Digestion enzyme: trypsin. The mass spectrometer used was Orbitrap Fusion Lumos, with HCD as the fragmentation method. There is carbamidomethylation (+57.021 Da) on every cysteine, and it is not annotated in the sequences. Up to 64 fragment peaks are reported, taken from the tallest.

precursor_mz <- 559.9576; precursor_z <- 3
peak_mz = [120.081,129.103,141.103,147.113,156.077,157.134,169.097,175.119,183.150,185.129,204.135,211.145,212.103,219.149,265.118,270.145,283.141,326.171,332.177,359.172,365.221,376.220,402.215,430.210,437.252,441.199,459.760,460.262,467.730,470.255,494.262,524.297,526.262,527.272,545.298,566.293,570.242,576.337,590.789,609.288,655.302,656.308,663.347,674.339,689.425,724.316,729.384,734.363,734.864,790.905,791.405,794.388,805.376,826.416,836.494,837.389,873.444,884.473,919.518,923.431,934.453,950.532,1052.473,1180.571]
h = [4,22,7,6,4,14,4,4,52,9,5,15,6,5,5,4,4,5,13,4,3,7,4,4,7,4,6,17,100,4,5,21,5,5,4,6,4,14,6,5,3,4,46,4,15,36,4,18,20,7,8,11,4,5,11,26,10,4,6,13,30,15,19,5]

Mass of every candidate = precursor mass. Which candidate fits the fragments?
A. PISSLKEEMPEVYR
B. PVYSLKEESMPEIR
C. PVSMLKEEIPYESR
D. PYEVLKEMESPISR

A, i.e. PISSLKEEMPEVYR.

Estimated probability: 99%
Matched peaks:
175.119 → y1
183.150 → a2
211.145 → b2
326.171 → int(PEV)
332.177 → y5(2+)
437.252 → y3
566.293 → y4
590.789 → y9(2+)
663.347 → y5
734.363 → y12(2+)
734.864 → y12(2+) 13C
790.905 → y13(2+)
791.405 → y13(2+) 13C
794.388 → y6
884.473 → b8
923.431 → y7
1052.473 → y8
1180.571 → y9